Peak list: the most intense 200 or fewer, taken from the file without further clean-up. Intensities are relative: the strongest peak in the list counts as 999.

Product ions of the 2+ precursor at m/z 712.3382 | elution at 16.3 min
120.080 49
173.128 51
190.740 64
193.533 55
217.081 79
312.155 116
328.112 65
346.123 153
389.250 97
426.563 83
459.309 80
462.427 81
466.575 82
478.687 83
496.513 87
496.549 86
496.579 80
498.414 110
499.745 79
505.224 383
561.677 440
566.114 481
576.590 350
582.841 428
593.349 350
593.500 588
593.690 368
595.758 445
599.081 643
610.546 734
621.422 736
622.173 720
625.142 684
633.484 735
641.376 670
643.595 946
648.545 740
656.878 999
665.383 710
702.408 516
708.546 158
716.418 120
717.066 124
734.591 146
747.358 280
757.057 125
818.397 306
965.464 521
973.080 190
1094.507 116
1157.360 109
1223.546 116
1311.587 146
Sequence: ISEEFADQDNKK
Confidence in the match: high
Molecular formula: C60H94N16O24 | Error: -0.6 ppm | From protein: Intraflagellar transport protein 172 (SS50377_13884, V6LNU0) | Position in protein: 1417-1428 | Organism: Spironucleus salmonicida | Stretches of unproven order: I1-S2, D7-D9, N10-K12
Ion assignments: Imm-F = 120.080; a2 = 173.128; b3-18 = 312.155; y3 = 389.250; y6 = 747.358; y7 = 818.397; y8 = 965.464; y9 = 1094.507; y10 = 1223.546

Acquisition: The sample under study is from Spironucleus salmonicida. The sample: extract: native anti-HA co-immunoprecipitation eluate. Proteins were digested with trypsin. What were the spectra measured on? Orbitrap Fusion Lumos.